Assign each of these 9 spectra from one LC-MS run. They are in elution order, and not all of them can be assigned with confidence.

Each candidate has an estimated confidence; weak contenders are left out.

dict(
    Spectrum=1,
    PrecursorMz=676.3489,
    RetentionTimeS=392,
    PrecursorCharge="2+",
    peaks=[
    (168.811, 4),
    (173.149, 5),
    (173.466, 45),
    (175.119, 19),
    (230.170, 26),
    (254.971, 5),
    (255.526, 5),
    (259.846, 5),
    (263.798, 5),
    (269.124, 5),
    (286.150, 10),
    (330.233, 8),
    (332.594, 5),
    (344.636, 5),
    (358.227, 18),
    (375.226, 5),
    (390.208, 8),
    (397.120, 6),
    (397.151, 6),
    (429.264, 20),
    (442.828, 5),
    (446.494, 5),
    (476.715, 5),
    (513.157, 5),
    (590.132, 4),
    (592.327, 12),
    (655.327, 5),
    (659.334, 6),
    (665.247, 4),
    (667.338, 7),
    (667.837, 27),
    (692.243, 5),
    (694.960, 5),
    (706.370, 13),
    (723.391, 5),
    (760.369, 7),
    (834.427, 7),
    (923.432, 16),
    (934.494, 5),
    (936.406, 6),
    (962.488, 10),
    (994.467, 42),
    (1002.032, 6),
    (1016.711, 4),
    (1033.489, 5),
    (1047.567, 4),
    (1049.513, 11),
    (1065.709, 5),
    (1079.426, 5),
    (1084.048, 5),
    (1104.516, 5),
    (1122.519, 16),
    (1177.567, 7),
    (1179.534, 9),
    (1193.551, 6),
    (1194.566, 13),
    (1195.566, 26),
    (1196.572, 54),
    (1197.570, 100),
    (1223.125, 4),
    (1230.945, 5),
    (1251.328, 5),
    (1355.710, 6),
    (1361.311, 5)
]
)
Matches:
1. (tmt)-QAYNQQSQR: confident
Peak labels:
| m/z | ion |
|---|---|
| 175.119 | y1+ |
| 230.170 | tag ion |
| 286.150 | y2-NH3+ |
| 330.233 | a1+ |
| 358.227 | b1+ |
| 390.208 | y3+ |
| 429.264 | b2+ |
| 592.327 | b3+ |
| 667.338 | precursor-H2O++ |
| 667.837 | precursor-NH3++ |
| 706.370 | b4+ |
| 760.369 | y6+ |
| 834.427 | b5+ |
| 923.432 | y7+ |
| 934.494 | a6+ |
| 962.488 | b6+ |
| 994.467 | y8+ |
| 1049.513 | b7+ |
| 1177.567 | b8+ |

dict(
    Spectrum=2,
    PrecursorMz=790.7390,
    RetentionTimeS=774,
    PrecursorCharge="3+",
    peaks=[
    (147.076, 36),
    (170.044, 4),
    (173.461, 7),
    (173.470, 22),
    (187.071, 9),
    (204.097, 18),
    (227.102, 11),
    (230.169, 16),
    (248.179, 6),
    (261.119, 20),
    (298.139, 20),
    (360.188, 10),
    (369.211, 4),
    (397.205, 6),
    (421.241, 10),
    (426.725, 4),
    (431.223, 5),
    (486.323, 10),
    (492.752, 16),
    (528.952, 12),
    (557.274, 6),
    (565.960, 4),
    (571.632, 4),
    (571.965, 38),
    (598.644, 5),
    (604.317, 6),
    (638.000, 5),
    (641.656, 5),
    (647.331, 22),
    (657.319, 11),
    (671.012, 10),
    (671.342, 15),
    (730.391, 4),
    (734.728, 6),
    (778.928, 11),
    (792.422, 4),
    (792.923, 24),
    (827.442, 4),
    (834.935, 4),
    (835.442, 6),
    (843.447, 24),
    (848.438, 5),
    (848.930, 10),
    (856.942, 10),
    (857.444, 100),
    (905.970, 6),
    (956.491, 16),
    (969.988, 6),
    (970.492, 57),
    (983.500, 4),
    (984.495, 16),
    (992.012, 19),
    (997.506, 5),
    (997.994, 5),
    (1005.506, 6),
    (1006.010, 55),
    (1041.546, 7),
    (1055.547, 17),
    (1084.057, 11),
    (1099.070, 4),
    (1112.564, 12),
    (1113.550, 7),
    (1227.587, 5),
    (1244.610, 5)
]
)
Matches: none found

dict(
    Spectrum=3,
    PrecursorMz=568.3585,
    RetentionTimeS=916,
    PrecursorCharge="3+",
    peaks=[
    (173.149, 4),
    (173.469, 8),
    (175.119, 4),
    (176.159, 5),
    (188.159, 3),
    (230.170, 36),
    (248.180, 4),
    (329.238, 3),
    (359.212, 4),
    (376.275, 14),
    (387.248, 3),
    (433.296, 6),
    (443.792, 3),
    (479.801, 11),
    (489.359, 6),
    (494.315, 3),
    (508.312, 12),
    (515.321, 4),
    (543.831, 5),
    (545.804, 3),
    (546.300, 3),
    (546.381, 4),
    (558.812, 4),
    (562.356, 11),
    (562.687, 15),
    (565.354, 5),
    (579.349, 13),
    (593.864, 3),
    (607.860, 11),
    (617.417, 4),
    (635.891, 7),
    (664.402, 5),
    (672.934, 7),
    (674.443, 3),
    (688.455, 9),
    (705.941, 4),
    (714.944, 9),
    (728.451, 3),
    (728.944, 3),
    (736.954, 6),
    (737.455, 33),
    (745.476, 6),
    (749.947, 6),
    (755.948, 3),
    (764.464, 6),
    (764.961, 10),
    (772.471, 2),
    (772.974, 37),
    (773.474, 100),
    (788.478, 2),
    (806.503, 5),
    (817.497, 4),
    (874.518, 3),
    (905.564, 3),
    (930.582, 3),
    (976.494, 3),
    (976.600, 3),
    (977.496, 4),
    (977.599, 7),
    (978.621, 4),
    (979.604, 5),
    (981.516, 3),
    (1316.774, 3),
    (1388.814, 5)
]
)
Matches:
1. (tmt)-E(cam)K(tmt)LEAQIK(tmt): tentative
2. (tmt)-EK(tmt)LE(cam)AQIK(tmt): doubtful
Localization is not certain.
Peak labels under the best match:
| m/z | ion |
|---|---|
| 230.170 | tag ion |
| 376.275 | y1+ |
| 387.248 | b2++ |
| 443.792 | b3++ |
| 489.359 | y2+ |
| 508.312 | b4++ |
| 543.831 | b5++ |
| 562.356 | precursor-H2O+++ |
| 562.687 | precursor-NH3+++ |
| 607.860 | b6++ |
| 617.417 | y3+ |
| 664.402 | b7++ |
| 688.455 | y4+ |
| 817.497 | y5+ |
| 930.582 | y6+ |

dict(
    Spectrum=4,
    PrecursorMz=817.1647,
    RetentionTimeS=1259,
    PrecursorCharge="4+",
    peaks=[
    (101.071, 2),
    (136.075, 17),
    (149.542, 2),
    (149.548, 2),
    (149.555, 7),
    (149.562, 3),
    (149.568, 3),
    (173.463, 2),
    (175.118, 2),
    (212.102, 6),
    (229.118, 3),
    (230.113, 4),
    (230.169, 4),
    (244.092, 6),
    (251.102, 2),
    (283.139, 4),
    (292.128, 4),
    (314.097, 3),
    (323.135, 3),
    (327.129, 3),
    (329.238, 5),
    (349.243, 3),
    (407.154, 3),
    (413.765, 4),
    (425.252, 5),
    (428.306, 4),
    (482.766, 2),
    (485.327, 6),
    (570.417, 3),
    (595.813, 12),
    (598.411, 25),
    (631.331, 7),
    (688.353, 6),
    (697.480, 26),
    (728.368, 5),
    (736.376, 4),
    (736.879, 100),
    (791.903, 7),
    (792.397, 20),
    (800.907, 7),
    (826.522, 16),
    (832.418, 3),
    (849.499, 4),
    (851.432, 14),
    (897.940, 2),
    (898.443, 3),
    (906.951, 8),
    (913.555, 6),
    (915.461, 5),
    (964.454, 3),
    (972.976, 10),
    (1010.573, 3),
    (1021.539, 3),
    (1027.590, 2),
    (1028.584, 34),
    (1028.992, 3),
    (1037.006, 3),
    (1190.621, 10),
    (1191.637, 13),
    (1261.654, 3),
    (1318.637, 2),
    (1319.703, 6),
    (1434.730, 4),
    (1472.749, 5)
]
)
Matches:
1. (tmt)-VVGIVESDYQDQTQPNAPEDETSK(tmt)R picked at isotope +2: confident
Peak labels:
| m/z | ion |
|---|---|
| 101.071 | imm. Q |
| 136.075 | imm. Y |
| 175.118 | y1+ |
| 212.102 | int(PN) |
| 229.118 | int(VE) |
| 230.113 | int(QT) |
| 230.169 | tag ion |
| 244.092 | int(QD) |
| 283.139 | int(PNA) |
| 292.128 | int(YQ) |
| 329.238 | b1+ |
| 407.154 | int(DYQ) |
| 425.252 | y5++ |
| 428.306 | b2+ |
| 482.766 | y6++ |
| 485.327 | b3+ |
| 570.417 | a4+ |
| 595.813 | y8++ |
| 598.411 | b4+ |
| 631.331 | y9++ |
| 688.353 | y10++ |
| 697.480 | b5+ |
| 728.368 | y11-NH3++ |
| 736.879 | y11++ |
| 791.903 | y12-H2O++ |
| 792.397 | y12-NH3++ |
| 800.907 | y12++ |
| 826.522 | b6+ |
| 849.499 | y5+ |
| 851.432 | y13++ |
| 906.951 | y14-NH3++ |
| 913.555 | b7+ |
| 915.461 | y14++ |
| 964.454 | y15-NH3++ |
| 972.976 | y15++ |
| 1010.573 | b8-H2O+ |
| 1028.584 | b8+ |
| 1037.006 | y16++ |
| 1190.621 | y8+ |
| 1191.637 | b9+ |
| 1261.654 | y9+ |
| 1319.703 | b10+ |
| 1434.730 | b11+ |
| 1472.749 | y11+ |

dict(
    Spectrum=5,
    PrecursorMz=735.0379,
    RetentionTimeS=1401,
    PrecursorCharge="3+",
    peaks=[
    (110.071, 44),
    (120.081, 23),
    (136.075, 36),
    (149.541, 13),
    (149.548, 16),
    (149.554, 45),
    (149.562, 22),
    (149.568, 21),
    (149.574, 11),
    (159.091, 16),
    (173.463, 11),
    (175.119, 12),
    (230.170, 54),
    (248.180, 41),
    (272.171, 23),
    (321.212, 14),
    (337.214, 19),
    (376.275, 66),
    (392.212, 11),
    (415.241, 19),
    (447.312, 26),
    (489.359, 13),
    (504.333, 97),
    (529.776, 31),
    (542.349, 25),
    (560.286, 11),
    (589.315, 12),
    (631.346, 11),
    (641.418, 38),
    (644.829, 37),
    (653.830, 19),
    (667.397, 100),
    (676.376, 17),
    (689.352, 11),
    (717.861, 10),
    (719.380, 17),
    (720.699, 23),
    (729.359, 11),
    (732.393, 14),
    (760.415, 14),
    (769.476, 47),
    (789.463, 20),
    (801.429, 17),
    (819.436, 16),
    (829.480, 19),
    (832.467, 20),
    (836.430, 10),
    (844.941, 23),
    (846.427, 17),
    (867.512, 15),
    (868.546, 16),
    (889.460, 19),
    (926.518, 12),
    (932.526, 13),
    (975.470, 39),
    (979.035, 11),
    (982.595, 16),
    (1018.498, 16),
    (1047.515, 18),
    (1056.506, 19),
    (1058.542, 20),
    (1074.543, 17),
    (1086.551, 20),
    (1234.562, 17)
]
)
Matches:
1. (tmt)-SENVSTAEVSQMMGLHPR picked at isotope +1: doubtful
Peak labels:
| m/z | ion |
|---|---|
| 110.071 | imm. H |
| 175.119 | y1+ |
| 230.170 | tag ion |
| 272.171 | y2+ |
| 560.286 | b3+ |
| 729.359 | b5-NH3+ |
| 1047.515 | b8+ |
| 1056.506 | y9+ |

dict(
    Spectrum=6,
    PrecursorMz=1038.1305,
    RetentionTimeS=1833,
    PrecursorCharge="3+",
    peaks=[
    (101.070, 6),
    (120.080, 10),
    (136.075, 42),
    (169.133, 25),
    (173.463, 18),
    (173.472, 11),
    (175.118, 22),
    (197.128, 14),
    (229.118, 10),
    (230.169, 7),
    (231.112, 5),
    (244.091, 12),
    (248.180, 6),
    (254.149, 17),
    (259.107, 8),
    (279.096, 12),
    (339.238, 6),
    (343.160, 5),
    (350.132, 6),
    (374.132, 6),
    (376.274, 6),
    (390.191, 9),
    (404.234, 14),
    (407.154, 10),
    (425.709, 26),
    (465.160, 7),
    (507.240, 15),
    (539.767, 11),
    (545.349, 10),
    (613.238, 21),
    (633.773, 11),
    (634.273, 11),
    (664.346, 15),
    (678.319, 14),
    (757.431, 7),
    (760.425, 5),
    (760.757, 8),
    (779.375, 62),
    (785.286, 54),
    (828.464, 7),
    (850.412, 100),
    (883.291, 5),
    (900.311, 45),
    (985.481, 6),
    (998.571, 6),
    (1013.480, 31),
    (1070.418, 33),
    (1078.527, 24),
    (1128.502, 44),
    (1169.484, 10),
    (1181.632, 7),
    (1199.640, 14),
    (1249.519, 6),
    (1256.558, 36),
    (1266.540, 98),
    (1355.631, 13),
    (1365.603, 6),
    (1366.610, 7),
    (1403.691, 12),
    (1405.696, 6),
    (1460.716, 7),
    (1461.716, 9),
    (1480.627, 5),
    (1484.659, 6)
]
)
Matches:
1. (tmt)-SSPYDAYDQVEFDVPVGIN(deam)GDC(cam)YDR picked at isotope +1: fairly confident
Peak labels:
| m/z | ion |
|---|---|
| 101.070 | imm. Q |
| 120.080 | imm. F |
| 136.075 | imm. Y |
| 169.133 | int(VP-CO) |
| 175.118 | y1+ |
| 197.128 | int(VP) |
| 229.118 | int(VE) |
| 230.169 | tag ion |
| 244.091 | int(DQ) |
| 254.149 | int(PVG) |
| 279.096 | int(YD) |
| 343.160 | int(DQV) |
| 350.132 | int(YDA) |
| 404.234 | b2+ |
| 407.154 | int(YDQ) |
| 465.160 | int(DAYD) |
| 613.238 | y4+ |
| 633.773 | y11++ |
| 634.273 | y11++ isotope |
| 664.346 | b4+ |
| 779.375 | b5+ |
| 785.286 | y6+ |
| 850.412 | b6+ |
| 883.291 | y7-NH3+ |
| 900.311 | y7+ |
| 985.481 | a7+ |
| 1013.480 | b7+ |
| 1070.418 | y9+ |
| 1128.502 | b8+ |
| 1169.484 | y10+ |
| 1249.519 | y11-NH3+ |
| 1256.558 | b9+ |
| 1266.540 | y11+ |
| 1355.631 | b10+ |
| 1365.603 | y12+ |
| 1366.610 | y12+ isotope |
| 1480.627 | y13+ |
| 1484.659 | b11+ |

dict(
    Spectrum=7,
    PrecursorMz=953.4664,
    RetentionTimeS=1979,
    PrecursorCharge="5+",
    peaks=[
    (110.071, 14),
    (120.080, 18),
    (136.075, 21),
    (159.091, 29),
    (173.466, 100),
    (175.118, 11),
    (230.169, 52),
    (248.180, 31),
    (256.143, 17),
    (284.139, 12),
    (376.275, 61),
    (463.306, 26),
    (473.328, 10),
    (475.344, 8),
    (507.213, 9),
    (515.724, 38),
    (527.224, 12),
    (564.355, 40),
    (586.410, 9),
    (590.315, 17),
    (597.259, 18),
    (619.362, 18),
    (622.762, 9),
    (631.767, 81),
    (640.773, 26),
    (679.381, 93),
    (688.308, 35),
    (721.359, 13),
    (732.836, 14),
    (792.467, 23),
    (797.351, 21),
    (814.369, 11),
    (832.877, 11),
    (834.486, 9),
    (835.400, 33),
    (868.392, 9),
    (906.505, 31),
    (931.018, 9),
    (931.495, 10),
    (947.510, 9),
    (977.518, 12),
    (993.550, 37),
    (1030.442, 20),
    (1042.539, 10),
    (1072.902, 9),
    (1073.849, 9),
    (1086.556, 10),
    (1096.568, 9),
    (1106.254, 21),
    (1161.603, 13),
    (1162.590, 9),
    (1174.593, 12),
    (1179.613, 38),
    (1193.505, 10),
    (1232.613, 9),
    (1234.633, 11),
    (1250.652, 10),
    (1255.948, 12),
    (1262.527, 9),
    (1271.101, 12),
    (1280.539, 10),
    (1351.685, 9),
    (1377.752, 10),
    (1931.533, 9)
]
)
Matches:
1. (tmt)-HM(ox)NADTDYSIAEAAFN(deam)K(tmt)GETAMTINGPWAWSNIDTSK(tmt) picked at isotope +1: tentative
2. (tmt)-HM(ox)NADTDYSIAEAAFNK(tmt)GETAMTIN(deam)GPWAWSNIDTSK(tmt) picked at isotope +1: doubtful
3. (tmt)-HM(ox)NADTDYSIAEAAFNK(tmt)GETAMTINGPWAWSNIDTSK(tmt) picked at isotope +2: doubtful
A deamidated peptide is hard to tell from a heavier isotope of the unmodified one.
Peak labels under the best match:
| m/z | ion |
|---|---|
| 110.071 | imm. H |
| 120.080 | imm. F |
| 136.075 | imm. Y |
| 159.091 | imm. W |
| 230.169 | tag ion |
| 256.143 | int(PW-CO) |
| 284.139 | int(PW) |
| 376.275 | y1+ |
| 463.306 | y2+ |
| 507.213 | b7-NH3++ |
| 515.724 | b7++ |
| 564.355 | y3+ |
| 590.315 | y8++ |
| 597.259 | b8++ |
| 631.767 | b9-H2O++ |
| 640.773 | b9++ |
| 679.381 | y4+ |
| 688.308 | b10-H2O++ |
| 732.836 | b11++ |
| 792.467 | y5+ |
| 797.351 | b12++ |
| 814.369 | b5+ |
| 832.877 | b13++ |
| 868.392 | b14++ |
| 906.505 | y6+ |
| 993.550 | y7+ |
| 1030.442 | b7+ |
| 1161.603 | y28+++ |
| 1162.590 | y8-NH3+ |
| 1179.613 | y8+ |
| 1193.505 | b8+ |
| 1250.652 | y9+ |
| 1262.527 | b9-H2O+ |
| 1271.101 | b19++ |
| 1280.539 | b9+ |

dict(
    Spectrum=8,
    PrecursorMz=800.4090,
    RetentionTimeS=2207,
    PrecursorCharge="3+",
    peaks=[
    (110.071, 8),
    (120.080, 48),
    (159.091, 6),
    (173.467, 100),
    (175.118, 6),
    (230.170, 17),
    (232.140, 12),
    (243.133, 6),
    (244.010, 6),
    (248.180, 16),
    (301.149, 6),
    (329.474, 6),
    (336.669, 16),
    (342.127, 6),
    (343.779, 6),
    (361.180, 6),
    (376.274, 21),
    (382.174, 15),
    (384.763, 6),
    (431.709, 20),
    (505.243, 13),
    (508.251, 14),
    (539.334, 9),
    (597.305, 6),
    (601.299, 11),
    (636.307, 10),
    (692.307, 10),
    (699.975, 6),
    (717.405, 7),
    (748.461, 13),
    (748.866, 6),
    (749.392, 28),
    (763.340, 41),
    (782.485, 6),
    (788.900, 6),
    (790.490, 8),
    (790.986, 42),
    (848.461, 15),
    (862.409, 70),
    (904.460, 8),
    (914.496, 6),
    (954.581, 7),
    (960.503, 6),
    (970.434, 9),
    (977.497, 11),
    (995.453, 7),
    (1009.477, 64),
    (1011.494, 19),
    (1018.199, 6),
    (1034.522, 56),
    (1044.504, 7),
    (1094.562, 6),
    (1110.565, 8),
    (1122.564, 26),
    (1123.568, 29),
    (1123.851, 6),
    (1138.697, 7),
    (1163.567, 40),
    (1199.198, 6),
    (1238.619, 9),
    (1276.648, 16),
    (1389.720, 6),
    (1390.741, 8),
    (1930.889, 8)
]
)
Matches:
1. (tmt)-MGNC(cam)AVFLIEGEVLQFEGR picked at isotope +1: confident
Peak labels:
| m/z | ion |
|---|---|
| 120.080 | imm. F |
| 175.118 | y1+ |
| 230.170 | tag ion |
| 232.140 | y2+ |
| 243.133 | int(IE) |
| 361.180 | y3+ |
| 508.251 | y4+ |
| 636.307 | y5+ |
| 692.307 | b4+ |
| 749.392 | y6+ |
| 763.340 | b5+ |
| 848.461 | y7+ |
| 862.409 | b6+ |
| 977.497 | y8+ |
| 1009.477 | b7+ |
| 1034.522 | y9+ |
| 1094.562 | a8+ |
| 1122.564 | b8+ |
| 1123.568 | b8+ isotope |
| 1163.567 | y10+ |
| 1276.648 | y11+ |
| 1389.720 | y12+ |

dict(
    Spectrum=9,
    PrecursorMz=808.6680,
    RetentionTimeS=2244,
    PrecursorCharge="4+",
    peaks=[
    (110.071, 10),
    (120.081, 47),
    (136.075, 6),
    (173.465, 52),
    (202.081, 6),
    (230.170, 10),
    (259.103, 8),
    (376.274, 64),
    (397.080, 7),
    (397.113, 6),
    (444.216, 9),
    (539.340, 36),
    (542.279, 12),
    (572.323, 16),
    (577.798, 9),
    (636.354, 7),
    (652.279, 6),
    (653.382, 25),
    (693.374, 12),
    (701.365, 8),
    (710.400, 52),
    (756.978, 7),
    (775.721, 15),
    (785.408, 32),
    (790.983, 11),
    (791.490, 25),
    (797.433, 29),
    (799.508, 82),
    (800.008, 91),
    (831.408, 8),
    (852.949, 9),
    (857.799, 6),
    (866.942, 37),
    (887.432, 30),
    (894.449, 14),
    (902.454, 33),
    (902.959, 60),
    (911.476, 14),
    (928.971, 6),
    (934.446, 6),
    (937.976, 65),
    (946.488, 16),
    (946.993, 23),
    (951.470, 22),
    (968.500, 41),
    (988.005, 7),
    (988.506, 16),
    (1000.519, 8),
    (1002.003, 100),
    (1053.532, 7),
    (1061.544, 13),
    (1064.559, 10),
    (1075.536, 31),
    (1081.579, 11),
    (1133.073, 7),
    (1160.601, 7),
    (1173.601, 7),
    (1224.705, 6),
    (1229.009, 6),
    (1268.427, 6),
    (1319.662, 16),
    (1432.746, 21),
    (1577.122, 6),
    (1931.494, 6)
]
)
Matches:
1. (tmt)-AGVDEEGLTAFLHYAAQFLGNSGNYK(tmt) picked at isotope +1: confident
Peak labels:
| m/z | ion |
|---|---|
| 110.071 | imm. H |
| 120.081 | imm. F |
| 136.075 | imm. Y |
| 202.081 | int(NS) |
| 230.170 | tag ion |
| 259.103 | int(GNS) |
| 376.274 | y1+ |
| 539.340 | y2+ |
| 572.323 | b4+ |
| 636.354 | y3-NH3+ |
| 653.382 | y3+ |
| 693.374 | y4-NH3+ |
| 701.365 | b5+ |
| 710.400 | y4+ |
| 785.408 | b13++ |
| 797.433 | y5+ |
| 866.942 | b14++ |
| 887.432 | b7+ |
| 894.449 | y6-NH3+ |
| 902.454 | b15++ |
| 902.959 | b15++ isotope |
| 911.476 | y6+ |
| 928.971 | b16-H2O++ |
| 937.976 | b16++ |
| 951.470 | y7-NH3+ |
| 968.500 | y7+ |
| 1000.519 | b8+ |
| 1002.003 | b17++ |
| 1064.559 | y8-NH3+ |
| 1075.536 | b18++ |
| 1081.579 | y8+ |
| 1160.601 | b20++ |
| 1319.662 | b11+ |
| 1432.746 | b12+ |

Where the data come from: Sample species: Thermochaetoides thermophila. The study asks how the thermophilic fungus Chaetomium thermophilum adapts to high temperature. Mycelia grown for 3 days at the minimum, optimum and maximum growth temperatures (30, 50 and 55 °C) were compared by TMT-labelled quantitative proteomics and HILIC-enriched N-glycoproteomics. The sample: strain: CGMCC 3.17990; material: mycelium; medium: CCM medium; time: 3 days growth; temperature: 30, 50 and 55 °C mixed in one TMT set; fraction: 3. Digestion: trypsin. Instrument used: Q Exactive Plus. Fragmentation used: HCD.